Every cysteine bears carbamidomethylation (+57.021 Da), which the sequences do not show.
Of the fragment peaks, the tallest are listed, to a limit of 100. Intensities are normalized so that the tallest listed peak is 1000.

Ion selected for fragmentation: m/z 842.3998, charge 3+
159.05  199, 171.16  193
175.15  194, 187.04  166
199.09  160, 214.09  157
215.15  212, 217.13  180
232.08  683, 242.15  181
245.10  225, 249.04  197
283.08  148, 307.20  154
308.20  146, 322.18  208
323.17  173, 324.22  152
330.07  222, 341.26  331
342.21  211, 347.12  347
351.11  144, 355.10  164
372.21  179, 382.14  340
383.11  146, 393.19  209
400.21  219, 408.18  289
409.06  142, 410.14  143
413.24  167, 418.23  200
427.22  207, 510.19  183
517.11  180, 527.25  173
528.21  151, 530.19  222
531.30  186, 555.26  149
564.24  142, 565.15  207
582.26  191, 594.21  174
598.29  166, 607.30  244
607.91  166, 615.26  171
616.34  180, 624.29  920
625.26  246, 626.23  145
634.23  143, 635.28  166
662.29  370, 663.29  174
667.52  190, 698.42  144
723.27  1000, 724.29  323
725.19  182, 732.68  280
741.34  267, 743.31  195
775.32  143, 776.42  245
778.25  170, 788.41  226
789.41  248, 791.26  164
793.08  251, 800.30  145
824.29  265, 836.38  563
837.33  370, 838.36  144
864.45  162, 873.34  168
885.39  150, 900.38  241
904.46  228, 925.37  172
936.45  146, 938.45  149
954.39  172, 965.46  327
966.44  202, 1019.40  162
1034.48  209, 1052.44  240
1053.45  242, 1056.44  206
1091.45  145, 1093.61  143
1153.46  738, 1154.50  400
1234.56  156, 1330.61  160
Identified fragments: 175.15 is y1; 214.09 is y2-H2O; 232.08 is y2; 330.07 is y3-NH3; 347.12 is y3; 418.23 is b5; 510.19 is y4; 624.29 is y5; 625.26 is y5 isotope; 634.23 is a7 or y11 2+; 662.29 is b7; 663.29 is b7 isotope; 723.27 is y6; 724.29 is y6 isotope; 836.38 is y7; 837.33 is y7 isotope; 954.39 is b9-H2O; 965.46 is y8; 966.44 is y8 isotope; 1034.48 is y9-H2O; 1052.44 is y9; 1153.46 is y10; 1154.50 is y10 isotope; 1234.56 is y22 2+
Putative peptide: GGTTTPFYFGETITSELVNYDGR, 99%
PTMs: none
Chemical formula: C113H165N27O39
Theoretical neutral mass: 2524.1758 Da
Precursor error: +0.7 ppm
Bonds covered: 13 of 22
Source protein: Sulfatase-modifying factor enzyme-like domain-containing protein (Tery_2415, Q112E2)
Organism: Trichodesmium erythraeum
Residues whose order the peaks leave open: G2-T5, P6-F7, Y8-I13

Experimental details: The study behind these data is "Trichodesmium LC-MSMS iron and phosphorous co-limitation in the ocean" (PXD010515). Taxon: Trichodesmium erythraeum IMS101. Experimental condition: strain: IMS101. Proteolytic enzyme: trypsin. Recorded on Orbitrap Fusion. Low-resolution MS/MS; allow 0.5 m/z on fragment masses.